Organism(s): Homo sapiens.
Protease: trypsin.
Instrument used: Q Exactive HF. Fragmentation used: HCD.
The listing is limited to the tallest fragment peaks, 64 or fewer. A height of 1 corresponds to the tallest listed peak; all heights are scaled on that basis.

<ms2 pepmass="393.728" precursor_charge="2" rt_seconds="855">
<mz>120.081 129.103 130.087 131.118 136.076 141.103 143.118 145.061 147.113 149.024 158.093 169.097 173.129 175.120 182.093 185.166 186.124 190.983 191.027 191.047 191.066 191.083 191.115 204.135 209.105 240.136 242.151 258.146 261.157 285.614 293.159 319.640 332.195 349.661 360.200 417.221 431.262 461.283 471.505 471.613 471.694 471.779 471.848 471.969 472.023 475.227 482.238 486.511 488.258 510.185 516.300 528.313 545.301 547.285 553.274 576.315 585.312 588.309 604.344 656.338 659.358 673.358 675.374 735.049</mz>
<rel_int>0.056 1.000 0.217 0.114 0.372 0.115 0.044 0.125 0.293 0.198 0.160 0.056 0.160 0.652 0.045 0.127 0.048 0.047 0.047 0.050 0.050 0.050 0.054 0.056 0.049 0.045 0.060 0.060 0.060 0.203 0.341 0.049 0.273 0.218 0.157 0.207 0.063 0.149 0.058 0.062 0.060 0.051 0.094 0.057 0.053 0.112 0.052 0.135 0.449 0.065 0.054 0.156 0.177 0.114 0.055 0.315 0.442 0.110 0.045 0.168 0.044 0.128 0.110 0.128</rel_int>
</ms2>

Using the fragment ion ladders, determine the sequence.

Neutral mass 785.441 Da (precursor m/z 393.728, 2+).

The y series is read from the C-terminus and starts from water plus a proton (19.018):
y1 147.113: +128.095 = K
y3 332.195: +185.082 = a gap that fits A + N, or G + Q (order open)
y4 431.262: +99.067 = V
y5 545.301: +114.039 = N
y6 673.358: +128.057 = Q
What remains between the final y ion and the whole peptide (MH+)? 113.09 = L/I

These singly charged ions give only part of the sequence: LQNV{185.082}K. I and L are not distinguished.

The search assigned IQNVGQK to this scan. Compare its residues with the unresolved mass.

185.082 = GQ (calculated 185.080)
The peptide's calculated mass is 785.440 Da.

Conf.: 98%
What each peak is: y1 = 147.113 | y3 = 332.195 | y4 = 431.262 | y5 = 545.301 | y6 = 673.358 | b2 = 242.151 | y1-H2O = 129.103 | y1-NH3 = 130.087 | y2-NH3 = 258.146 | y6-NH3 = 656.338